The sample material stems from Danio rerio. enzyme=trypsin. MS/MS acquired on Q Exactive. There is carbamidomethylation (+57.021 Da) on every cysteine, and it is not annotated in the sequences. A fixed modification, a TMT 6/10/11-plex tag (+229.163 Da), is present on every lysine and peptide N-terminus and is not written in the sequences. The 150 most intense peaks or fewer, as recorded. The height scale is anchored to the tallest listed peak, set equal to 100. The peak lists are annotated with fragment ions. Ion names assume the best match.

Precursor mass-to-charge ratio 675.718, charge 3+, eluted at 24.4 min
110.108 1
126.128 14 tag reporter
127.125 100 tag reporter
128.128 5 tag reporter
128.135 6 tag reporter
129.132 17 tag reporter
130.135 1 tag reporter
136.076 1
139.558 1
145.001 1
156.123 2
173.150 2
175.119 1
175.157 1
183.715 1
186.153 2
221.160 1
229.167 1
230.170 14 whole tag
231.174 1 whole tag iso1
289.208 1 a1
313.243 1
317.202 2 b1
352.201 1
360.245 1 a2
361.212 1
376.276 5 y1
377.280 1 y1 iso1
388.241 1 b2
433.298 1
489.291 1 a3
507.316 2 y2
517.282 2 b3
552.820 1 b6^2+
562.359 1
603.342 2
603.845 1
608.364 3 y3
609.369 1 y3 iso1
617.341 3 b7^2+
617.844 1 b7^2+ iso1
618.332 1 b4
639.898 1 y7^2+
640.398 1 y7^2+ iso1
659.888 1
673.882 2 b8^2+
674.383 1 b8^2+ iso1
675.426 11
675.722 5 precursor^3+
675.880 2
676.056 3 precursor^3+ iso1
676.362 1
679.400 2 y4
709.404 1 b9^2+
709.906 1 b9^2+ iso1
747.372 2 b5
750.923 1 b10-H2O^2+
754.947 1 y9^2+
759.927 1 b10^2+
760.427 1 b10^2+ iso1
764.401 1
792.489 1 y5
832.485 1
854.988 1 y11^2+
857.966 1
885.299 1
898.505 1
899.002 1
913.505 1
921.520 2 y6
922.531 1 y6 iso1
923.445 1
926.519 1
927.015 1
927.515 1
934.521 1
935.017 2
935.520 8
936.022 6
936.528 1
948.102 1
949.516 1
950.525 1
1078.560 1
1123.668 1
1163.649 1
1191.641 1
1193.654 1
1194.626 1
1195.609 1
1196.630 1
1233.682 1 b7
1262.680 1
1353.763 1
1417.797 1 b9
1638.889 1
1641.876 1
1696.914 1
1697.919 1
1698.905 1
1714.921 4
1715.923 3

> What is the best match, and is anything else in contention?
{"SAETEKELATMK": "very strong"}